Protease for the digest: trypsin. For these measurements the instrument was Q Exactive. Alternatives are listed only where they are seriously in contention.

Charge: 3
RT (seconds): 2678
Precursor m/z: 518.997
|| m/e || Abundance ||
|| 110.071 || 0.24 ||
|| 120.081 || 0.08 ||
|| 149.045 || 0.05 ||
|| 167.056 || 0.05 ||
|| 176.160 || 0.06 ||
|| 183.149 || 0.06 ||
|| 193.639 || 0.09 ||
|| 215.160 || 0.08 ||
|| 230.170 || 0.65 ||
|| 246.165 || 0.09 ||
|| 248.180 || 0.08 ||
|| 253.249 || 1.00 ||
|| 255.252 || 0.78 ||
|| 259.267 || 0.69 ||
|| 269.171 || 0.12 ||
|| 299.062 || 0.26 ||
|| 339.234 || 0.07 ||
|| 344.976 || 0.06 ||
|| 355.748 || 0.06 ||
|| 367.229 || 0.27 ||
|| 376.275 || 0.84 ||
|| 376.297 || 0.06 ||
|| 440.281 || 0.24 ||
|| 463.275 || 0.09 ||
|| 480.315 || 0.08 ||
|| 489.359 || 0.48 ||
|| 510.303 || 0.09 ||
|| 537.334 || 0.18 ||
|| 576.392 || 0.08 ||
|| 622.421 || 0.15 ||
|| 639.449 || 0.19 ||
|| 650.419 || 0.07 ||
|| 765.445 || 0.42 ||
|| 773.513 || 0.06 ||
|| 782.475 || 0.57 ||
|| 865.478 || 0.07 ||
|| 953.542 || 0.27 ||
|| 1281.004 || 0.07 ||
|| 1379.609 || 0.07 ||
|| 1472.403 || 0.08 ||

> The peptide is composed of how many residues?
Its length is 10 residues.

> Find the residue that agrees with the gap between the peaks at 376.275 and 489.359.
Measured gap 113.084 versus residue mass 113.084: a match to leucine or isoleucine (L/I).

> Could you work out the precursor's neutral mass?
Evaluating 3 × (m/z − 1.00728) gives 1553.969 Da.

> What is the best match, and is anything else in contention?
  (tmt)-RAPIDGNLLK(tmt) (almost certain, 99%)

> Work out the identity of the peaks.
193.64 = b1^2+, 230.17 = intact tag, 269.17 = b3-NH3^2+, 376.28 = y1, 440.28 = b2-NH3, 489.36 = y2, 537.33 = b3-NH3, 650.42 = b4-NH3, 765.45 = b5-NH3, 773.51 = y5, 782.48 = b5, 953.54 = b7

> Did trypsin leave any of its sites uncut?
1 missed: after R1.

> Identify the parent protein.
Triose phosphate/phosphate translocator, chloroplastic (P21727, Pisum sativum), residues 154 to 163.

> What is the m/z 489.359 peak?
Assignment for m/z 489.359: y2, i.e. the last 2 residues (LK), charge 1+.

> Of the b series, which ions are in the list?
b1, b5 and b7.